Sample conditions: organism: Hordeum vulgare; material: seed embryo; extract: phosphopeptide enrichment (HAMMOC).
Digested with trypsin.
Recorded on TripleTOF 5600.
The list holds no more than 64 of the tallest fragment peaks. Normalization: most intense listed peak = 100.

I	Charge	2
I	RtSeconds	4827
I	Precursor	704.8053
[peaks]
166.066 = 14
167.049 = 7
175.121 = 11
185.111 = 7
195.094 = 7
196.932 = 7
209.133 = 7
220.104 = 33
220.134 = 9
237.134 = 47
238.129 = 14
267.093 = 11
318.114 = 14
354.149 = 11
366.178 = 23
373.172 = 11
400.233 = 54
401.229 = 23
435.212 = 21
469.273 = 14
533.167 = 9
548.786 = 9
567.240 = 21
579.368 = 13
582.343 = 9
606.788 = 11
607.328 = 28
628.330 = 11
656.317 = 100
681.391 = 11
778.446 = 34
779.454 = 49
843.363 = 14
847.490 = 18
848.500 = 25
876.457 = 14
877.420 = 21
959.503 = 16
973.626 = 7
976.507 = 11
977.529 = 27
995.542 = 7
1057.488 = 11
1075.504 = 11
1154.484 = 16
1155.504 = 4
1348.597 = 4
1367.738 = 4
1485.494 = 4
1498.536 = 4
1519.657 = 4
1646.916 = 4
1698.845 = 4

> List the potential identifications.
VHES[Phospho]PVLS[Phospho]PQR (0.99)

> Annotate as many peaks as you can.
400.233 → y3
237.134 → b2
778.446 → y7-H3PO4
366.178 → b3
567.240 → y4
1154.484 → y9-H2O
175.121 → y1
681.391 → y6-H3PO4
533.167 → b4
582.343 → y5-H3PO4

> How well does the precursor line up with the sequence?
Since the calculated m/z is 704.8047, the error works out to +0.8 ppm.

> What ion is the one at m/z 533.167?
The ion at m/z 533.167 is b4, corresponding to the first 4 residues (VHES), charge 1+.

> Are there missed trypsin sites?
Missed cleavages: none.